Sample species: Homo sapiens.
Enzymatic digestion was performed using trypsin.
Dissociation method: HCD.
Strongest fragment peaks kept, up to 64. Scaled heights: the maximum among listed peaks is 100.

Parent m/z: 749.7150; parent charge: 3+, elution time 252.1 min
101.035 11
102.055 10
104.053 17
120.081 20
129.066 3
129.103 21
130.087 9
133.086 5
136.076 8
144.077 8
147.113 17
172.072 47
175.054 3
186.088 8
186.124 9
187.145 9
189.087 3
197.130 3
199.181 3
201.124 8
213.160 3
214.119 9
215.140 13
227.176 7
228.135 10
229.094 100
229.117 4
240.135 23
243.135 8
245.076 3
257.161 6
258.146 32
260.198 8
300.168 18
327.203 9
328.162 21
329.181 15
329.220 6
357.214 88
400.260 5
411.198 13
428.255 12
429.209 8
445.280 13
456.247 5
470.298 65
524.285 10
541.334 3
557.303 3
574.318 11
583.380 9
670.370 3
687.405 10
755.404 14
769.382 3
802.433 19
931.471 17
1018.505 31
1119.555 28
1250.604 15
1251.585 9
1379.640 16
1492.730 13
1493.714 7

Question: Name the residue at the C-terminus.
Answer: Lysine [K].

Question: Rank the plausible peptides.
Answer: [Carbamyl]-GAGVTLNVLEMTSEDLENALK, very high, 99%

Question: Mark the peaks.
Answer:
ion	m/z
b1	101.04
immonium E	102.06
immonium M	104.05
internal AG	129.07
y1-H2O	129.10
y1-NH3	130.09
a2	144.08
y1	147.11
b2	172.07
internal NA	186.09
internal NV-CO	186.12
internal TL-CO	187.15
internal TS	189.09
internal TL-H2O	197.13
internal VT	201.12
internal VL	213.16
internal NV	214.12
internal TL	215.14
internal LN	228.14
b3	229.09
internal DL	229.12
internal GVT-H2O	240.14
internal LE	243.14
internal ED	245.08
internal GVT	258.15
y2	260.20
a4	300.17
internal LNV	327.20
b4	328.16
internal TLN	329.18
b5-H2O	411.20
y4-NH3	428.26
b5	429.21
y4	445.28
internal NVLE	456.25
b6-H2O	524.29
y5-NH3	557.30
y5	574.32
y6-NH3	670.37
y6	687.41
b8	755.40
y7	802.43
y8	931.47
y9	1018.51
y10	1119.56
y11	1250.60
y12	1379.64
y13	1492.73

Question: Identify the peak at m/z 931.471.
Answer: At m/z 931.471 the ion is y8, which denotes the last 8 residues (EDLENALK), charge 1+.

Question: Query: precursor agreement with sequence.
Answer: Referenced to the computed m/z of 749.7106, the error is +5.8 ppm.